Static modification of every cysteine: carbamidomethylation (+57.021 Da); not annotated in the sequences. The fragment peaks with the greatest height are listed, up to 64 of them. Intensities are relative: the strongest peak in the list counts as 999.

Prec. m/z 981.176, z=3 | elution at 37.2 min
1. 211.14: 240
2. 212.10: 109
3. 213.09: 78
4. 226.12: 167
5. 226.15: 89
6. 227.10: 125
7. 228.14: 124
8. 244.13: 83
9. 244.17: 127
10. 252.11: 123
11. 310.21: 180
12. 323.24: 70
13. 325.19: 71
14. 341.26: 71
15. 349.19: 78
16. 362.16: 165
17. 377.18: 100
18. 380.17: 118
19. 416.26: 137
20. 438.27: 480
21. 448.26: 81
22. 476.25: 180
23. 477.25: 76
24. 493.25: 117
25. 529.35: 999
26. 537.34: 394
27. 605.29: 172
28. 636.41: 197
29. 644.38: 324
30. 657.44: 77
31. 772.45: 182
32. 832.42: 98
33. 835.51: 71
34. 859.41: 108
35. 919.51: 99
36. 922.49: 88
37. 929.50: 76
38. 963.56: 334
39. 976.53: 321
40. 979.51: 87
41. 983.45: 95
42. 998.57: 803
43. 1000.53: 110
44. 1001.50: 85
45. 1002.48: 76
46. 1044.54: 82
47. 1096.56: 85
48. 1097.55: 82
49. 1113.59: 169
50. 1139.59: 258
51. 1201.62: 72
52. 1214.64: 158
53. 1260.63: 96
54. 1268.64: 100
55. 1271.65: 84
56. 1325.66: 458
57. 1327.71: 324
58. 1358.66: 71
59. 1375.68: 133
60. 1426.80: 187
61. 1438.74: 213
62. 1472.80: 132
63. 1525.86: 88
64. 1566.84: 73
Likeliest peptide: KLVQQNCELFDKLGEYGFQN(+0.98)ALAVR - 0.98
Bonds covered: 12 of 24 | From protein: Albumin (ALB, Q6WDN9) | Position in protein: 410-434 | Organism: Cavia porcellus | Precursor neutral mass: 2940.506 Da | Residues whose order the peaks leave open: K1-V3, Q4-L9, F18-Q19, A21-R25
Identified fragments:
226.15 b4-18^2+
323.24 b3-18
341.26 b3
529.35 y5
644.38 y6
832.42 y15-18^2+
919.51 y8
976.53 y9
983.45 b8-17
1096.56 b9-17
1113.59 b9
1139.59 y10
1260.63 b10
1268.64 y11
1325.66 y12
1358.66 b11-17
1375.68 b11
1438.74 y13
1566.84 y14

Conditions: The study covers Rattus norvegicus and Cavia porcellus. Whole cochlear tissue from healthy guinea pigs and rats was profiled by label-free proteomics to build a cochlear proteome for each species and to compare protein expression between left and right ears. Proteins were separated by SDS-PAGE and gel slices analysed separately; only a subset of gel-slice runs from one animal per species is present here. The sample: run type: fraction series; material: cochlea (whole tissue); health: healthy; extract: SDS-PAGE in-gel trypsin digest; fraction: gel slice 4. Peptides were generated by digestion with trypsin. Mass spectrometer Q Exactive, fragmentation HCD.